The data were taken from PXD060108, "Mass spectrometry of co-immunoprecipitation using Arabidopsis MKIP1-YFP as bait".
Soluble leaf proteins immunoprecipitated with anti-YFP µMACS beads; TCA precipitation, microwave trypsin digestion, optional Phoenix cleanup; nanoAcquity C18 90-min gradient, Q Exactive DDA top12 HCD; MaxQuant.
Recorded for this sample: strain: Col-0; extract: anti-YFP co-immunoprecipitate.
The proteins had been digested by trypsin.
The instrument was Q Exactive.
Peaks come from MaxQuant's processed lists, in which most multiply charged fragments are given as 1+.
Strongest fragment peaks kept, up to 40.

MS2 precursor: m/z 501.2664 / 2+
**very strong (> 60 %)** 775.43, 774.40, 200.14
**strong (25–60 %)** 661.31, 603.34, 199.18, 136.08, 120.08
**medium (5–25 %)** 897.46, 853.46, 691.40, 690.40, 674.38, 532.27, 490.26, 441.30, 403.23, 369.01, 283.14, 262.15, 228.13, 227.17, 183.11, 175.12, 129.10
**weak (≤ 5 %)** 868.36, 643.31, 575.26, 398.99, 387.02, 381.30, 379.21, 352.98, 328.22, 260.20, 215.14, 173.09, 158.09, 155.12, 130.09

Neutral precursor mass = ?
Computed: 1000.518 Da. Method: (m/z − 1.00728) × 2.

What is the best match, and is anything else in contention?
  NIIEEIDR (almost certain, 98%)

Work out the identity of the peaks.
y1 +R 175.12
y3 +ID 403.23
y4 +E 532.27
y5 +E 661.31
y6 +I 774.40
b2 +NI 228.13
y1-NH3 158.09
y5-H2O 643.31
a2 200.14

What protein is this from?
Structural maintenance of chromosomes protein 1 (SMC1, Q6Q1P4), residues 740 to 747 (other genes whose proteins hold it: 3).